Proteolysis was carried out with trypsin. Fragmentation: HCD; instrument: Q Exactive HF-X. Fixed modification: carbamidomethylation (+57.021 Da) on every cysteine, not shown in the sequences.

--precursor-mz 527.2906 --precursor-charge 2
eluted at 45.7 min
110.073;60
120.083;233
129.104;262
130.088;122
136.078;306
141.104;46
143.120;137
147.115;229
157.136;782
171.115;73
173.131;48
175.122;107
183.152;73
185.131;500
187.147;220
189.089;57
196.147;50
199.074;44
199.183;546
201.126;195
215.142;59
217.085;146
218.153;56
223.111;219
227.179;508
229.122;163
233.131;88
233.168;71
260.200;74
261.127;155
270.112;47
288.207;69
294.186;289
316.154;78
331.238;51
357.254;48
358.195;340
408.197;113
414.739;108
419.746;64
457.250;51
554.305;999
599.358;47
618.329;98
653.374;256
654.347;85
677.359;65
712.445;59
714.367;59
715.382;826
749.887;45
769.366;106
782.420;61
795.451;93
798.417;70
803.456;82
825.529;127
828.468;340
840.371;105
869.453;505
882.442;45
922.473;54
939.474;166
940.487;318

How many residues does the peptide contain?
Length: 9 residues.

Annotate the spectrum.
120.083: F immonium, 129.104: y1-H2O, 130.088: y1-NH3, 136.078: Y immonium, 147.115: y1, 157.136: a2, 185.131: b2, 189.089: int SE-CO, 199.074: int SE-H2O, 201.126: int EV-CO, 217.085: int SE, 229.122: int EV, 233.131: int PY-CO, 261.127: int PY, 294.186: y2, 316.154: int SEV, 408.197: int PYF, 457.250: y3, 554.305: y4, 653.374: y5, 782.420: y6, 869.453: y7, 922.473: y8-H2O, 940.487: y8

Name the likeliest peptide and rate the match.
LASEVPYFK, probability 0.99

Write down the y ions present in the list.
y1, y2, y3, y4, y5, y6, y7 and y8.

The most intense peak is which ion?
m/z 554.305 is identified as y4, representing the last 4 residues (PYFK), charge 1+.

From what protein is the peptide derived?
Peptide ABC transporter substrate-binding protein (MX635_07640, A0AAW8R9A0, Carnobacterium divergens), residues 184 to 192; it is shared, with other genes numbering 1.